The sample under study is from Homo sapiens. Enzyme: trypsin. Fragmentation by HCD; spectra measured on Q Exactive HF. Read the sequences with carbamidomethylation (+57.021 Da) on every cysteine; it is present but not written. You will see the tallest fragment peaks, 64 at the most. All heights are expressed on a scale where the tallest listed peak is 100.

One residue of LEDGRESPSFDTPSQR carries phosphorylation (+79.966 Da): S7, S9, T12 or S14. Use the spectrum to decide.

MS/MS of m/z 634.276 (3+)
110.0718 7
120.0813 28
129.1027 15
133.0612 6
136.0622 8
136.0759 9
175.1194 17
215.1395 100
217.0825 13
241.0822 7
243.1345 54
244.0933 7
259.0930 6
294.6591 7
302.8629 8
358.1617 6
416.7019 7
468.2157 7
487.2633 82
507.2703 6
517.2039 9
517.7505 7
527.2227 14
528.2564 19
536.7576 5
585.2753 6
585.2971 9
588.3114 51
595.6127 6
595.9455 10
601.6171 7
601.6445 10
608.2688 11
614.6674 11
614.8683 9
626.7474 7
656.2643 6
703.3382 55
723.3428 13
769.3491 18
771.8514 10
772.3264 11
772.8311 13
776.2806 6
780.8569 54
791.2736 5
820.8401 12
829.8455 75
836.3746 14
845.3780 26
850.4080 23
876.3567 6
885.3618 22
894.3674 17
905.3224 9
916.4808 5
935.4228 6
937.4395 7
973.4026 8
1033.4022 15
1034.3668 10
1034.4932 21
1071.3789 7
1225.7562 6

Answer: S7 (LEDGRES[Phospho]PSFDTPSQR). Ion(s) y9^2 at 517.7505, y8 at 937.4395 and y9 at 1034.4932: match for S7, no match for S9. Looking at y5 at 588.3114, y6 at 703.3382 and y7 at 850.4080, the match is with S7, not with T12. The observation of y4 at 487.2633, y5 at 588.3114 and y6 at 703.3382 is consistent with S7 and inconsistent with S14.

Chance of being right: 0.99
Peaks accounted for: F immonium at 120.0813; y1 at 175.1194; a2 at 215.1395; internal DT at 217.0825; b2 at 243.1345; y5^2 at 294.6591; b3 at 358.1617; y7-H2O^2 at 416.7019; y4 at 487.2633; b9-H2O^2 at 517.2039; y9^2 at 517.7505; y5 at 588.3114; precursor-H3PO4^3 at 601.6171; b11-H3PO4^2 at 608.2688; y6 at 703.3382; y13-H3PO4^2 at 723.3428; b7-H3PO4 at 769.3491; y13^2 at 772.3264; y13^2 13C at 772.8311; y14-H3PO4^2 at 780.8569; y14-H2O^2 at 820.8401; y14^2 at 829.8455; y15-H3PO4^2 at 845.3780; y7 at 850.4080; y15-H2O^2 at 885.3618; y15^2 at 894.3674; y8 at 937.4395; b9-H2O at 1033.4022; y9 at 1034.4932